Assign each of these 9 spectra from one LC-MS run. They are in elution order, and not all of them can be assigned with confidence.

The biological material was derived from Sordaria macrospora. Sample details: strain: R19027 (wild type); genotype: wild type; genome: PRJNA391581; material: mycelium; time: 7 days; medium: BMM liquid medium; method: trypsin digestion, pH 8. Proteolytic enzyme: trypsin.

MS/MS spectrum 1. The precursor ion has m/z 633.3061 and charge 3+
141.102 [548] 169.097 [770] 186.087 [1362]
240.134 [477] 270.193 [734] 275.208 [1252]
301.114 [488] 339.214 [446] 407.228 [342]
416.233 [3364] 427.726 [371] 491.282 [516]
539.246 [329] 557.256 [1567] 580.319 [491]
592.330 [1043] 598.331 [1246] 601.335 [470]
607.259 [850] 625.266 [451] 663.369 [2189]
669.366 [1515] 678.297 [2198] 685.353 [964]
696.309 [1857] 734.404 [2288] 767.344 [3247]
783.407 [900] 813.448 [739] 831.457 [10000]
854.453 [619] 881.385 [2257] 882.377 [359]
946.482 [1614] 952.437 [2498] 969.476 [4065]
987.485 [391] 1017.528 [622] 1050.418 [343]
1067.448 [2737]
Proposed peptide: RLS[Phospho]TSAANADPAATTDKK (90%)
Precursor mass error: +1.2 ppm
Explained intensity: 91%
Protein's organism: Sordaria macrospora
Matched peaks:
141.102 [548](int. PA-CO) 169.097 [770](int. PA) 186.087 [1362](int. AN)
240.134 [477](int. PAA) 270.193 [734](b2) 275.208 [1252](y2)
301.114 [488](int. NAD) 339.214 [446](b3-H3PO4) 407.228 [342](y8-H2O^2)
416.233 [3364](y8^2) 427.726 [371](b9-H3PO4^2) 491.282 [516](y4)
539.246 [329](n/a) 557.256 [1567](int. PAATTD) 580.319 [491](n/a)
592.330 [1043](y5) 598.331 [1246](b6-H3PO4) 601.335 [470](n/a)
607.259 [850](b5-H2O) 625.266 [451](b5) 663.369 [2189](y6)
669.366 [1515](b7-H3PO4) 678.297 [2198](b6-H2O) 685.353 [964](n/a)
696.309 [1857](b6) 734.404 [2288](y7) 767.344 [3247](b7)
783.407 [900](b8-H3PO4) 813.448 [739](y8-H2O) 831.457 [10000](y8)
854.453 [619](b9-H3PO4) 881.385 [2257](b8) 882.377 [359](n/a)
946.482 [1614](y9) 952.437 [2498](n/a) 969.476 [4065](b10-H3PO4)
987.485 [391](n/a) 1017.528 [622](y10) 1050.418 [343](b10-NH3)
1067.448 [2737](b10)

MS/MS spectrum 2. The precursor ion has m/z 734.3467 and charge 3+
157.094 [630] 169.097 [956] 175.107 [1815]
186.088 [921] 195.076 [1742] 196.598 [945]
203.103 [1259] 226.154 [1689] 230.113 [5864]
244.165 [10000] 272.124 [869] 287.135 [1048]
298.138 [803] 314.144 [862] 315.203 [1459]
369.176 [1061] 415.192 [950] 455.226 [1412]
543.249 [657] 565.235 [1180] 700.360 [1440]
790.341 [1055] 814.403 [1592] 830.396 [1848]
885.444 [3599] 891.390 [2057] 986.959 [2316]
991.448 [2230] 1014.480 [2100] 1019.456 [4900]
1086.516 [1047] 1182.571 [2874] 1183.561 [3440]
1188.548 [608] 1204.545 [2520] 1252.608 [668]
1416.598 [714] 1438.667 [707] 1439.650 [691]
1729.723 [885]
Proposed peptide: unidentified

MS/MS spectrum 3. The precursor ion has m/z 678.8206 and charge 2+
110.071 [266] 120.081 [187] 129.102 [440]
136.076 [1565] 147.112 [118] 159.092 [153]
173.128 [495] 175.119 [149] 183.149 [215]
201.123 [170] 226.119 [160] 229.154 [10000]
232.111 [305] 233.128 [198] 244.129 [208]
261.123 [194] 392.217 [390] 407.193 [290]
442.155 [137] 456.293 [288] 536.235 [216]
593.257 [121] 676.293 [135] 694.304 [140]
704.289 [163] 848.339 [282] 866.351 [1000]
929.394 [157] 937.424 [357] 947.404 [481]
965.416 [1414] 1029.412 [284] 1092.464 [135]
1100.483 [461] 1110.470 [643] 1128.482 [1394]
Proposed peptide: KDYEGTGDVYPL (99%)
Precursor mass error: +1.6 ppm
Explained intensity: 84%
Protein's organism: Sordaria macrospora
Matched peaks:
110.071 [266](n/a) 120.081 [187](n/a) 129.102 [440](n/a)
136.076 [1565](imm(Y)) 147.112 [118](n/a) 159.092 [153](n/a)
173.128 [495](n/a) 175.119 [149](n/a) 183.149 [215](n/a)
201.123 [170](n/a) 226.119 [160](b2-H2O) 229.154 [10000](y2)
232.111 [305](n/a) 233.128 [198](int. YP-CO) 244.129 [208](b2)
261.123 [194](int. YP) 392.217 [390](y3) 407.193 [290](b3)
442.155 [137](n/a) 456.293 [288](n/a) 536.235 [216](b4)
593.257 [121](b5) 676.293 [135](b6-H2O) 694.304 [140](b6)
704.289 [163](n/a) 848.339 [282](b8-H2O) 866.351 [1000](b8)
929.394 [157](n/a) 937.424 [357](a9) 947.404 [481](b9-H2O)
965.416 [1414](b9) 1029.412 [284](n/a) 1092.464 [135](n/a)
1100.483 [461](a10) 1110.470 [643](b10-H2O) 1128.482 [1394](b10)

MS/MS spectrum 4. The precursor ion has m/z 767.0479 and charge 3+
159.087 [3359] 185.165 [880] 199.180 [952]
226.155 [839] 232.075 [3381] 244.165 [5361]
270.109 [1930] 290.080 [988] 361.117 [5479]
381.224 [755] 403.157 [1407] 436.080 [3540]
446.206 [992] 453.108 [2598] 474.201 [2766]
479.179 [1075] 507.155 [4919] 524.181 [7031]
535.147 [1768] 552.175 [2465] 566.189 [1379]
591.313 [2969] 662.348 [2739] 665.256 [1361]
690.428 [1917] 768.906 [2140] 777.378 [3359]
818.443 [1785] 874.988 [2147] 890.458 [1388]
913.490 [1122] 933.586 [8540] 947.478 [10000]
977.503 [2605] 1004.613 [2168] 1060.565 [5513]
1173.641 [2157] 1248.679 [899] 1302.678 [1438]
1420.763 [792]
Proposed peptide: WC[Trioxidation]DVLVDTADEAPLTKLHPK (40%)
Matched peaks:
159.087 [3359](n/a) 185.165 [880](n/a) 199.180 [952](n/a)
226.155 [839](y2-H2O) 232.075 [3381](n/a) 244.165 [5361](y2)
270.109 [1930](n/a) 290.080 [988](n/a) 361.117 [5479](n/a)
381.224 [755](y3) 403.157 [1407](n/a) 436.080 [3540](n/a)
446.206 [992](n/a) 453.108 [2598](b3) 474.201 [2766](n/a)
479.179 [1075](int. C[Trioxidation]DVL) 507.155 [4919](n/a) 524.181 [7031](a4)
535.147 [1768](n/a) 552.175 [2465](b4) 566.189 [1379](n/a)
591.313 [2969](n/a) 662.348 [2739](n/a) 665.256 [1361](b5)
690.428 [1917](int. PLTKLH) 768.906 [2140](n/a) 777.378 [3359](n/a)
818.443 [1785](n/a) 874.988 [2147](n/a) 890.458 [1388](n/a)
913.490 [1122](n/a) 933.586 [8540](y8) 947.478 [10000](n/a)
977.503 [2605](n/a) 1004.613 [2168](y9) 1060.565 [5513](n/a)
1173.641 [2157](n/a) 1248.679 [899](y11) 1302.678 [1438](n/a)
1420.763 [792](y13)

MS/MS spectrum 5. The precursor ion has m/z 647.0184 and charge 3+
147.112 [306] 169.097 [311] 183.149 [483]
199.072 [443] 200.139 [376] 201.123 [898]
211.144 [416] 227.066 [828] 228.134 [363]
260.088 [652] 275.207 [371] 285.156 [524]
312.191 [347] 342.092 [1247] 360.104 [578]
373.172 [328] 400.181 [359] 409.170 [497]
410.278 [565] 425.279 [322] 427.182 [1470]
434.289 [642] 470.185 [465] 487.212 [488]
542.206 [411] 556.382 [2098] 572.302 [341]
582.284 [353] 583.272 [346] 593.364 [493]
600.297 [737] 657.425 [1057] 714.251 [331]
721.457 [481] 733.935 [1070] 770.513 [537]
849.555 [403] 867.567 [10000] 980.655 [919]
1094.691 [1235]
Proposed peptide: EDDISN[Deamidated]GLNLPLTPALKK (95%)
Precursor mass error: +1.2 ppm
Explained intensity: 84%
Protein's organism: Sordaria macrospora
Matched peaks:
147.112 [306](y1) 169.097 [311](int. PA) 183.149 [483](int. LP-CO)
199.072 [443](n/a) 200.139 [376](int. LN-CO) 201.123 [898](int. IS)
211.144 [416](int. LP) 227.066 [828](b2-H2O) 228.134 [363](int. LN)
260.088 [652](int. SN[Deamidated]G) 275.207 [371](y2) 285.156 [524](int. GLN)
312.191 [347](int. PLT) 342.092 [1247](b3-H2O) 360.104 [578](b3)
373.172 [328](int. ISN[Deamidated]G) 400.181 [359](int. N[Deamidated]GLN) 409.170 [497](n/a)
410.278 [565](int. PALK) 425.279 [322](y8-H2O^2) 427.182 [1470](n/a)
434.289 [642](y8^2) 470.185 [465](n/a) 487.212 [488](n/a)
542.206 [411](b5-H2O) 556.382 [2098](y5) 572.302 [341](n/a)
582.284 [353](n/a) 583.272 [346](n/a) 593.364 [493](int. PLTPAL)
600.297 [737](n/a) 657.425 [1057](y6) 714.251 [331](b7-H2O)
721.457 [481](n/a) 733.935 [1070](y14^2) 770.513 [537](y7)
849.555 [403](y8-H2O) 867.567 [10000](y8) 980.655 [919](y9)
1094.691 [1235](y10)

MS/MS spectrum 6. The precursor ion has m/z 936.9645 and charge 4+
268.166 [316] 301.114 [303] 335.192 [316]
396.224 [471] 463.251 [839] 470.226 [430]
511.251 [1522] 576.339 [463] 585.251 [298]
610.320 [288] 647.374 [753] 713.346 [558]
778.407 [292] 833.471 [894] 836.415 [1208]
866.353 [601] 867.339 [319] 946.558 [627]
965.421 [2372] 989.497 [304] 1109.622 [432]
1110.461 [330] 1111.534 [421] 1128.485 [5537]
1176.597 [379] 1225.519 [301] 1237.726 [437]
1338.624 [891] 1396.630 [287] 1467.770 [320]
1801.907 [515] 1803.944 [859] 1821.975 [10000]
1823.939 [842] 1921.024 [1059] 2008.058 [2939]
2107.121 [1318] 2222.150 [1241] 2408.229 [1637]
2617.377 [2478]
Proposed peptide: KDYEGTGDVYPLGQDVSVPGSLN[Deamidated]DKYLSVAIGASTK (95%)
Precursor mass error: -3.4 ppm
Explained intensity: 84%
Protein's organism: Sordaria macrospora
Matched peaks:
268.166 [316](int. PLG) 301.114 [303](int. GQD) 335.192 [316](y3)
396.224 [471](int. PLGQ) 463.251 [839](y5) 470.226 [430](int. PGSLN[Deamidated])
511.251 [1522](int. PLGQD) 576.339 [463](y6) 585.251 [298](int. PGSLN[Deamidated]D)
610.320 [288](int. PLGQDV) 647.374 [753](y7) 713.346 [558](n/a)
778.407 [292](n/a) 833.471 [894](y9) 836.415 [1208](n/a)
866.353 [601](b8) 867.339 [319](n/a) 946.558 [627](y10)
965.421 [2372](b9) 989.497 [304](n/a) 1109.622 [432](y11)
1110.461 [330](b10-H2O) 1111.534 [421](n/a) 1128.485 [5537](b10)
1176.597 [379](n/a) 1225.519 [301](n/a) 1237.726 [437](y12)
1338.624 [891](b12) 1396.630 [287](n/a) 1467.770 [320](y14)
1801.907 [515](n/a) 1803.944 [859](y18-H2O) 1821.975 [10000](y18)
1823.939 [842](n/a) 1921.024 [1059](y19) 2008.058 [2939](y20)
2107.121 [1318](y21) 2222.150 [1241](y22) 2408.229 [1637](n/a)
2617.377 [2478](y26)

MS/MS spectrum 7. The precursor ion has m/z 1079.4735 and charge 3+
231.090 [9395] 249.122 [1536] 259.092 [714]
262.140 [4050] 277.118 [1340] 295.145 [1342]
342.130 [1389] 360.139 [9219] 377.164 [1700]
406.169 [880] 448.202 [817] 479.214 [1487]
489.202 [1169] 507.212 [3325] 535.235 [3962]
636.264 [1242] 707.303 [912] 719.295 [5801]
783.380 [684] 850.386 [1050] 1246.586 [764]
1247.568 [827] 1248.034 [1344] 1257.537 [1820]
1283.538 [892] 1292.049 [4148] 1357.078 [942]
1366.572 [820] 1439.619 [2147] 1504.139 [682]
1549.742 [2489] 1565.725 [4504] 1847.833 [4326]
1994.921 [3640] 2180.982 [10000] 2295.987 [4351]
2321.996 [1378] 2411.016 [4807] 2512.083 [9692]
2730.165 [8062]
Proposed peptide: TEEFFATDDGEGAWDYRPEGILW[Oxidation]SADDK (70%)
Matched peaks:
231.090 [9395](n/a) 249.122 [1536](int. EF-CO) 259.092 [714](int. EE)
262.140 [4050](y2) 277.118 [1340](int. EF) 295.145 [1342](int. FF)
342.130 [1389](b3-H2O) 360.139 [9219](b3) 377.164 [1700](y3)
406.169 [880](n/a) 448.202 [817](y4) 479.214 [1487](a4)
489.202 [1169](b4-H2O) 507.212 [3325](b4) 535.235 [3962](y5)
636.264 [1242](b5-H2O) 707.303 [912](b6-H2O) 719.295 [5801](y6-H2O)
783.380 [684](y13^2) 850.386 [1050](y7) 1246.586 [764](y11)
1247.568 [827](n/a) 1248.034 [1344](y22-NH3^2) 1257.537 [1820](n/a)
1283.538 [892](y23-NH3^2) 1292.049 [4148](y23^2) 1357.078 [942](y24-NH3^2)
1366.572 [820](n/a) 1439.619 [2147](n/a) 1504.139 [682](n/a)
1549.742 [2489](n/a) 1565.725 [4504](n/a) 1847.833 [4326](n/a)
1994.921 [3640](y17) 2180.982 [10000](y19) 2295.987 [4351](y20)
2321.996 [1378](n/a) 2411.016 [4807](y21) 2512.083 [9692](y22)
2730.165 [8062](y24)

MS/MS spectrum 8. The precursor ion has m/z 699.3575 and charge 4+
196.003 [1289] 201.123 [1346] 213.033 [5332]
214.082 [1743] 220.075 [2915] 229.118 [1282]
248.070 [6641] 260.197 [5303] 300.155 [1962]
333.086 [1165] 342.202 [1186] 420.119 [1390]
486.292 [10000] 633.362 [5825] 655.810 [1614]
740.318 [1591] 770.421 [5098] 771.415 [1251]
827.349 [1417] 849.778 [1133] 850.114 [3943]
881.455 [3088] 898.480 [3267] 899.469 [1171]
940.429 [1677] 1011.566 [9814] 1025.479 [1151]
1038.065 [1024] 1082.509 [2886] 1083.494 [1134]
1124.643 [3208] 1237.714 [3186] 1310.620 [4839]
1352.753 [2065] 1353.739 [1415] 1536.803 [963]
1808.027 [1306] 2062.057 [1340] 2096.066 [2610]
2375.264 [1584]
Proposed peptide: SC[Carbamidomethyl]GDISTHESLAAIDLLLQHFPELK (99%)
Precursor mass error: +0.1 ppm
Explained intensity: 65%
Protein's organism: Sordaria macrospora
Matched peaks:
196.003 [1289](n/a) 201.123 [1346](int. IS) 213.033 [5332](n/a)
214.082 [1743](n/a) 220.075 [2915](a2) 229.118 [1282](int. DI)
248.070 [6641](b2) 260.197 [5303](y2) 300.155 [1962](int. AID)
333.086 [1165](int. C[Carbamidomethyl]GD) 342.202 [1186](int. IDL) 420.119 [1390](b4)
486.292 [10000](y4) 633.362 [5825](y5) 655.810 [1614](n/a)
740.318 [1591](n/a) 770.421 [5098](y6) 771.415 [1251](n/a)
827.349 [1417](n/a) 849.778 [1133](y23^3) 850.114 [3943](n/a)
881.455 [3088](y7-NH3) 898.480 [3267](y7) 899.469 [1171](n/a)
940.429 [1677](n/a) 1011.566 [9814](y8) 1025.479 [1151](n/a)
1038.065 [1024](n/a) 1082.509 [2886](n/a) 1083.494 [1134](n/a)
1124.643 [3208](y9) 1237.714 [3186](y10) 1310.620 [4839](n/a)
1352.753 [2065](y11) 1353.739 [1415](n/a) 1536.803 [963](n/a)
1808.027 [1306](y16) 2062.057 [1340](n/a) 2096.066 [2610](n/a)
2375.264 [1584](y21)

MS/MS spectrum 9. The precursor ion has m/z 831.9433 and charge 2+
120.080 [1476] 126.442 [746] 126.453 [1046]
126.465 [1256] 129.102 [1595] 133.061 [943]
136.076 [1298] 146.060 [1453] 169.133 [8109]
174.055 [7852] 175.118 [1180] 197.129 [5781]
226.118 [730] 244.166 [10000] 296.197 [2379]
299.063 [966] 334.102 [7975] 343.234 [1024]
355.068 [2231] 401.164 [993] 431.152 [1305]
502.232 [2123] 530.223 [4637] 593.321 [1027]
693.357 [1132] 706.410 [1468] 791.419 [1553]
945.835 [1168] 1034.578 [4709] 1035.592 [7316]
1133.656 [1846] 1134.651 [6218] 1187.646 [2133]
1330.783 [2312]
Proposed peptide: DW[Dioxidation]PVVSQILSYVPK (90%)
Precursor mass error: +3.4 ppm
Explained intensity: 40%
Protein's organism: Sordaria macrospora
Matched peaks:
120.080 [1476](n/a) 126.442 [746](n/a) 126.453 [1046](n/a)
126.465 [1256](n/a) 129.102 [1595](y1-H2O) 133.061 [943](n/a)
136.076 [1298](imm(Y)) 146.060 [1453](n/a) 169.133 [8109](n/a)
174.055 [7852](n/a) 175.118 [1180](n/a) 197.129 [5781](n/a)
226.118 [730](n/a) 244.166 [10000](y2) 296.197 [2379](int. PVV)
299.063 [966](n/a) 334.102 [7975](b2) 343.234 [1024](y3)
355.068 [2231](n/a) 401.164 [993](n/a) 431.152 [1305](b3)
502.232 [2123](n/a) 530.223 [4637](b4) 593.321 [1027](y5)
693.357 [1132](n/a) 706.410 [1468](y6) 791.419 [1553](n/a)
945.835 [1168](n/a) 1034.578 [4709](y9) 1035.592 [7316](n/a)
1133.656 [1846](y10) 1134.651 [6218](n/a) 1187.646 [2133](n/a)
1330.783 [2312](n/a)